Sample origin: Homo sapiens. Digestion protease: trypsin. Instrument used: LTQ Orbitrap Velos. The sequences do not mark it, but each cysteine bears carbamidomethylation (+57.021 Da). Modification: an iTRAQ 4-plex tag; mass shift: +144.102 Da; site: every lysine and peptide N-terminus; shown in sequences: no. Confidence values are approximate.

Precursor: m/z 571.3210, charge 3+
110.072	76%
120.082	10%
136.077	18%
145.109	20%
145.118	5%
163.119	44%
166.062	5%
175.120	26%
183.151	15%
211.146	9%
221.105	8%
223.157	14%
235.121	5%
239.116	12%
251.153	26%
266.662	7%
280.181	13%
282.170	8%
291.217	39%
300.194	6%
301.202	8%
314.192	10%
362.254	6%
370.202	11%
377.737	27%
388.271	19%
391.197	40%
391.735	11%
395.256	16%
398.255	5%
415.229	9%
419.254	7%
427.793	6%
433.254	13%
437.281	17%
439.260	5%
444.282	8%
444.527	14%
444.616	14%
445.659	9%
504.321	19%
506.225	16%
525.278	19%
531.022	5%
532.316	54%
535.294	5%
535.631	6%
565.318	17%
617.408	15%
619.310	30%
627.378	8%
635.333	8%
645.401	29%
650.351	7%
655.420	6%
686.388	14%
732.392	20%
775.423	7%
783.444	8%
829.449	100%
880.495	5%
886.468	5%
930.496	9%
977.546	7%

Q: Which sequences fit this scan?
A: HLHIHTPLLDSER
Confidence in the match: 90%

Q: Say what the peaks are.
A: 110.072 (immonium H) | 175.120 (y(1)) | 183.151 (internal-PL-CO) | 211.146 (internal-PL) | 221.105 (internal-HT-H2O) | 223.157 (internal-LH-CO) | 239.116 (internal-HT) | 251.153 (internal-LH) | 266.662 (b(3)++) | 282.170 (b(1)) | 391.197 (y(3)) | 391.735 (b(5)++) | 395.256 (b(2)) | 415.229 (y(7)++) | 433.254 (b(6)-H2O++) | 439.260 (internal-PLLD) | 504.321 (a(3)) | 506.225 (y(4)) | 525.278 (y(9)-H2O++) | 532.316 (b(3)) | 565.318 (precursor-H2O+++) | 617.408 (a(4)) | 619.310 (y(5)) | 645.401 (b(4)) | 650.351 (y(11)-H2O++) | 732.392 (y(6)) | 829.449 (y(7)) | 930.496 (y(8))

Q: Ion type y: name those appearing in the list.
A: y1, y3, y4, y5, y6, y7 and y8.

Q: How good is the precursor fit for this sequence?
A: Expected m/z 571.3169; deviation +7.3 ppm.

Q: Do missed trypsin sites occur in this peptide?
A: It has none.

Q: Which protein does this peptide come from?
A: Receptor-interacting serine/threonine-protein kinase 2 (RIPK2, O43353), residues 48 to 60.